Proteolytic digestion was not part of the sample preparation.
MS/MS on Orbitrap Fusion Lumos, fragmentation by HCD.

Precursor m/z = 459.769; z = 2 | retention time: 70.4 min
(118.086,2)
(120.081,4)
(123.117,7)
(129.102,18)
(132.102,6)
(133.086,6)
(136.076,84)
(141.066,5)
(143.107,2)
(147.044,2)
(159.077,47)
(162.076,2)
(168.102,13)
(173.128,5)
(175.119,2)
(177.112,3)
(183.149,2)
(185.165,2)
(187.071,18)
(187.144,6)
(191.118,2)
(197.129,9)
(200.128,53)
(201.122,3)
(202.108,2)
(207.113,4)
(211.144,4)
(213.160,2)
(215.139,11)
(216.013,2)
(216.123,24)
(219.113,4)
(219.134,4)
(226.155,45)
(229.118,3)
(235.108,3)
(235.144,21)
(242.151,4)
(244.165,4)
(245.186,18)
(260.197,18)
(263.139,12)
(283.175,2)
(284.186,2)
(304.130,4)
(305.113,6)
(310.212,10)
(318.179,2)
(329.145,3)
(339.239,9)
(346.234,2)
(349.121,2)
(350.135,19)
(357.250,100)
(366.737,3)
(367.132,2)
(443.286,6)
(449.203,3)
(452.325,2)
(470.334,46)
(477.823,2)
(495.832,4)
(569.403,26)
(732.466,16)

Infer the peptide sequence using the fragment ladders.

A precursor at m/z 459.769 with charge 2+ means a neutral mass of 917.523 Da.

y series, reading in from the C-terminus, initial value water plus a proton (19.018):
y1 132.102: +113.084 = L/I
y2 260.197: +128.095 = K
y3 357.250: +97.053 = P
y4 470.334: +113.084 = L/I
y5 569.403: +99.069 = V
y6 732.466: +163.063 = Y
Gap from the last y ion to MH+: 186.06 = maybe W, or A + D, or E + G; order not shown

From a start of one proton (1.007), the b ions read from the N-terminal end:
b ion 187.071: +186.064 = maybe W, or A + D, or E + G; order not shown
b ion 350.135: +163.064 = Y
b ion 449.203: +99.068 = V

Combined: (186.064 Da)YVLPKL. These steps give only the mass of each gap. L = Leu or Ile.

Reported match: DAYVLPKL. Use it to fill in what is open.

186.064: DA, 186.064 by calculation
Calculated mass 917.522 Da; observed 917.523 Da.

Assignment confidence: confident
Annotated peaks: 132.102 y1, 260.197 y2, 357.250 y3, 470.334 y4, 569.403 y5, 732.466 y6, 366.737 y6(2+), 187.071 b2, 350.135 b3, 449.203 b4, 339.239 y3-18, 452.325 y4-18, 159.077 a2, 183.149 LP-28 internal, 185.165 VL-28 internal, 207.113 AY-28 internal, 211.144 LP internal, 213.160 VL internal, 226.155 PK internal, 235.108 AY internal, 235.144 YV-28 internal, 263.139 YV internal, 310.212 VLP internal, 136.076 imm. Y